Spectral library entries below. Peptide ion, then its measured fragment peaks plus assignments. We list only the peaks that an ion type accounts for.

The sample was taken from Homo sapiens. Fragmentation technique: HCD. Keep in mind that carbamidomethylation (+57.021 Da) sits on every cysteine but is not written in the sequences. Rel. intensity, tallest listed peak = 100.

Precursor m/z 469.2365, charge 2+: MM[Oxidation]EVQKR
175.120:20% = y1
215.086:20% = b2-CH4SO
259.077:1% = int(M[Oxidation]E-H2O)
277.086:4% = int(M[Oxidation]E)
279.085:14% = b2
286.189:2% = y2-NH3
303.215:8% = y2
321.191:3% = y5-H2O 2+
330.198:3% = y5 2+
344.129:7% = b3-CH4SO
371.716:24% = y6-CH4SO 2+
376.158:2% = int(M[Oxidation]EV)
394.713:1% = y6-H2O 2+
403.715:28% = y6 2+
408.128:8% = b3
414.248:2% = y3-NH3
431.275:21% = y3
437.236:64% = precursor-CH4SO 2+
443.200:2% = b4-CH4SO
460.230:2% = precursor-H2O 2+
460.724:3% = precursor-NH3 2+
479.200:2% = a4
507.196:2% = b4
513.321:1% = y4-NH3
530.344:34% = y4
641.376:6% = y5-H2O
642.365:6% = y5-NH3
659.387:100% = y5
742.424:33% = y6-CH4SO
788.413:2% = y6-H2O
806.422:18% = y6
Match confidence: 99%

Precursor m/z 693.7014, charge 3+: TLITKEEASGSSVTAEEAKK
129.103:23% = y1-H2O
147.114:7% = y1
187.145:100% = a2
200.141:5% = int(AK)
215.140:53% = b2
230.151:6% = int(TK)
275.209:7% = y2
328.225:8% = b3
330.130:3% = int(EEA)
346.246:4% = y3
380.196:4% = y7-NH3 2+
429.272:4% = b4
475.291:6% = y4
559.292:14% = b11 2+
675.373:19% = y6
776.420:59% = y7
875.490:13% = y8
886.496:4% = b8
962.524:11% = y9
1049.552:4% = y10
1106.572:5% = y11
1186.602:6% = b12-H2O
1193.606:4% = y12
1204.609:4% = b12
Match confidence: 99%

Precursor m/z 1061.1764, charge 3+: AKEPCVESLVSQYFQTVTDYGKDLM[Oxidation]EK
120.080:47% = immonium F
129.102:96% = y1-H2O
136.075:66% = immonium Y
200.138:52% = b2
216.097:24% = int(SQ)
229.117:21% = int(VE)
230.094:18% = int(PC-CO)
258.089:43% = int(PC)
276.133:30% = int(FQ)
311.170:29% = b3-H2O
329.180:74% = b3
357.157:36% = int(PCV)
359.169:18% = int(FQT-H2O)
377.181:24% = int(FQT)
379.160:18% = int(SQY)
423.189:26% = y3
486.199:39% = int(EPCV)
536.273:19% = y4
557.279:18% = b10 2+
573.233:20% = int(PCVES)
651.301:25% = y5
668.308:21% = b6-NH3
685.330:25% = b6
686.317:26% = int(PCVESL)
772.421:20% = y7-CH4SO
814.379:20% = b7
836.413:41% = y7
935.480:36% = y8-CH4SO
999.474:49% = y8
1014.494:38% = b9
1113.556:50% = b10
1151.550:62% = y10-CH4SO
1197.542:25% = y10-H2O
1215.550:100% = y10
1250.618:30% = y11-CH4SO
1314.620:51% = y11
1328.645:36% = b12
1351.668:37% = y12-CH4SO
1415.662:54% = y12
1427.175:19% = y24 2+
1526.708:17% = y13-NH3
1543.726:28% = y13
Match confidence: 99%

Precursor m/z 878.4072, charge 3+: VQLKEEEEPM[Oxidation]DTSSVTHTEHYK
101.072:28% = immonium Q
110.072:21% = immonium H
129.103:100% = y1-H2O
130.087:15% = y1-NH3
136.076:14% = immonium Y
147.113:25% = y1
211.108:19% = b2-NH3
228.135:86% = b2
310.177:19% = y2
341.220:21% = b3
360.123:11% = int(PM[Oxidation]D)
447.238:14% = y3
645.317:14% = y11 2+
677.327:18% = y5
792.869:12% = y14-CH4SO 2+
793.373:15% = y14-CH4SO 2+ 13C
814.385:20% = y6
824.871:34% = y14 2+
857.072:34% = precursor-CH4SO 3+
872.402:12% = precursor-H2O 3+
880.390:11% = y15-H2O 2+
915.434:35% = y7
985.484:28% = b8
1014.502:12% = y8
1082.956:16% = y18 2+
1101.541:14% = y9
1146.999:14% = y19 2+
1171.547:11% = y10-NH3
1188.573:24% = y10
1203.542:18% = y20 2+
1289.609:13% = y11
Match confidence: 99%

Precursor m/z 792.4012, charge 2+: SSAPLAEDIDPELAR
102.056:9% = immonium E
157.061:10% = b2-H2O
169.098:7% = int(AP)
175.119:21% = y1
183.077:5% = int(AE-H2O)
183.150:41% = int(PL-CO)
201.088:4% = int(AE)
201.124:13% = int(DI-CO)
211.145:30% = int(PL)
215.140:4% = int(EL-CO)
227.103:5% = int(PE)
228.098:14% = b3-H2O
229.119:8% = int(DI)
243.134:4% = int(EL)
246.108:4% = b3
246.157:5% = y2
282.182:22% = int(APL)
314.172:4% = int(LAE)
343.162:8% = b4
359.241:5% = y3
411.224:14% = int(PLAE)
428.251:5% = a5
438.235:5% = b5-H2O
456.246:5% = b5
509.276:5% = b6-H2O
526.252:15% = int(PLAED)
585.336:100% = y5
669.850:55% = y12 2+
700.363:21% = y6
705.368:7% = y13 2+
813.448:19% = y7
928.476:34% = y8
1039.505:3% = y9-H2O
1057.518:41% = y9
1128.555:62% = y10
1241.642:14% = y11
1338.694:15% = y12
Match confidence: 99%